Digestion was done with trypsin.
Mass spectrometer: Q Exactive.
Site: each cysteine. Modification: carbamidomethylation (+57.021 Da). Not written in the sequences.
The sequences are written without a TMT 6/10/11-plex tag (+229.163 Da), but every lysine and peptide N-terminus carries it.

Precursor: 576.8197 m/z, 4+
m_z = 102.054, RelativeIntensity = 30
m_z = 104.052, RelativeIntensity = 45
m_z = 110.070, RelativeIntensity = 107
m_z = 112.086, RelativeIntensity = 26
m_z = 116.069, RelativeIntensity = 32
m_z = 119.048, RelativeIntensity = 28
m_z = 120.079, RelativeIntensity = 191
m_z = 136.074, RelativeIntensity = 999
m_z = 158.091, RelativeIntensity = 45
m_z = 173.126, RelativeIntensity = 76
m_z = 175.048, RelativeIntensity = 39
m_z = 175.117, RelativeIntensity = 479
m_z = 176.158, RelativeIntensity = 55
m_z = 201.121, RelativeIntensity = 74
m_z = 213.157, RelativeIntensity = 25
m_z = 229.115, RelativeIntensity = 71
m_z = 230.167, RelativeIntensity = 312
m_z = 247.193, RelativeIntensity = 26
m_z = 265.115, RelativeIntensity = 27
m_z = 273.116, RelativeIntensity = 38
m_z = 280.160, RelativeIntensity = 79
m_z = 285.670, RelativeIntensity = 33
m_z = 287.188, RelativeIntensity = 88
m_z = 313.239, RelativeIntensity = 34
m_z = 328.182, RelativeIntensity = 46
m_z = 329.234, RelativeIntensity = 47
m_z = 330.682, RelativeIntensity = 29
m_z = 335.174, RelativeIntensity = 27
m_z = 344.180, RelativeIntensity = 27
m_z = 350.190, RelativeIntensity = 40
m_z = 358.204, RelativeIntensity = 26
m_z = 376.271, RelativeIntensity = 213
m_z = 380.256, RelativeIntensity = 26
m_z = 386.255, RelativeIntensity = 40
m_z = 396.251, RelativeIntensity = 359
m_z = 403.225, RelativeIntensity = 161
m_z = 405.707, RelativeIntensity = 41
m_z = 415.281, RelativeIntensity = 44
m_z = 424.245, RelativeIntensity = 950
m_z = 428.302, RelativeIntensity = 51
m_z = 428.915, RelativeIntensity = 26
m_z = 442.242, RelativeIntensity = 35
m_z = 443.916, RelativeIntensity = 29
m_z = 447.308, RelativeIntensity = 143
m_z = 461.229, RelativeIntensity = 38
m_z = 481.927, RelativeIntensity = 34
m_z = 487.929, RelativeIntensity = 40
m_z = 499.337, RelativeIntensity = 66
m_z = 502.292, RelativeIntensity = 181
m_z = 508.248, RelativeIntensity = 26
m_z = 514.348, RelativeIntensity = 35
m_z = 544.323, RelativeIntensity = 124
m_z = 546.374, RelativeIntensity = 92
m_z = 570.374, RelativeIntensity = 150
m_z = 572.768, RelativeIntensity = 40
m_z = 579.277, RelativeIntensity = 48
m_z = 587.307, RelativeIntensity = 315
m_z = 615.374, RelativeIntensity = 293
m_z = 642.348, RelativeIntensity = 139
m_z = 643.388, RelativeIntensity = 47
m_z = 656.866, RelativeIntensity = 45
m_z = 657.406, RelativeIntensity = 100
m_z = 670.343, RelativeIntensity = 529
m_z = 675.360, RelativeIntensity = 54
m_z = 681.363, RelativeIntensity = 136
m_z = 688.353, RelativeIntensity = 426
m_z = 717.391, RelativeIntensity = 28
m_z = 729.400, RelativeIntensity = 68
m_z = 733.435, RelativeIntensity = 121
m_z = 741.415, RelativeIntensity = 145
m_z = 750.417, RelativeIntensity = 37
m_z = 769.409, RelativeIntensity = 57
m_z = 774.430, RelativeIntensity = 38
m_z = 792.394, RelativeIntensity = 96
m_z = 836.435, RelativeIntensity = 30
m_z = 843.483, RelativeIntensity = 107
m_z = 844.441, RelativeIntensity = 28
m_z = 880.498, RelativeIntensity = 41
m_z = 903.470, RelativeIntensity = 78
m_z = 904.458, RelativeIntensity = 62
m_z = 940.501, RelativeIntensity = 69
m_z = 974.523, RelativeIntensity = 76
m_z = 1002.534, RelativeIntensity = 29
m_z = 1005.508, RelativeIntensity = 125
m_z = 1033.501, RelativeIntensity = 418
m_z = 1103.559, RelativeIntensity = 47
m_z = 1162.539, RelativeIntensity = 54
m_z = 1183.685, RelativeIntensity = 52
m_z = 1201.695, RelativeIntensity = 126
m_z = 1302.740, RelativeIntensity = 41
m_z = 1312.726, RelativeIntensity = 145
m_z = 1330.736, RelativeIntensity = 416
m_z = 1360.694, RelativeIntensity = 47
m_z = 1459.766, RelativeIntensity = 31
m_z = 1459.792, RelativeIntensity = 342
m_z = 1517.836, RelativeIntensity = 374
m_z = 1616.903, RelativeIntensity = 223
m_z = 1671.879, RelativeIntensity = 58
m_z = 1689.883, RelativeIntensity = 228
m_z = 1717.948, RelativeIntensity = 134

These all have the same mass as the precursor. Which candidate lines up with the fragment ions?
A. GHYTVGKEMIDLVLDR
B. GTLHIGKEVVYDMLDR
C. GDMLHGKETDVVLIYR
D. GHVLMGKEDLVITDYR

The answer is A. Matched b and y ions by option: 19 for A, 3 for B, 2 for C and 4 for D.

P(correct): 99%
What each peak is: 175.117 is y1 | 403.225 is y3 | 502.292 is y4 | 615.374 is y5 | 843.483 is y7 | 974.523 is y8 | 1103.559 is y9 | 1517.836 is y11 | 1616.903 is y12 | 1717.948 is y13 | 287.188 is b1 | 424.245 is b2 | 587.307 is b3 | 688.353 is b4 | 844.441 is b6 | 1201.695 is b7 | 1330.736 is b8 | 487.929 is b9³⁺ | 1689.883 is b11 | 158.091 is y1-NH3 | 273.116 is y2-NH3 | 750.417 is y11-H2O²⁺ | 670.343 is b4-H2O | 769.409 is b5-H2O | 1183.685 is b7-H2O | 1312.726 is b8-H2O | 656.866 is b8-H2O²⁺ | 1671.879 is b11-H2O | 836.435 is b11-H2O²⁺ | 396.251 is a2 | 1302.740 is a8 | 173.126 is int. TV-CO | 201.121 is int. TV | 213.157 is int. LV | 229.115 is int. ID | 265.115 is int. YT | 328.182 is int. DLV | 415.281 is int. GK | 514.348 is int. VGK | 544.323 is int. GKE | 643.388 is int. VGKE | 675.360 is int. GKEM | 102.054 is imm E | 104.052 is imm M | 110.070 is imm H | 112.086 is imm R-NH3 | 136.074 is imm Y | 230.167 is whole tag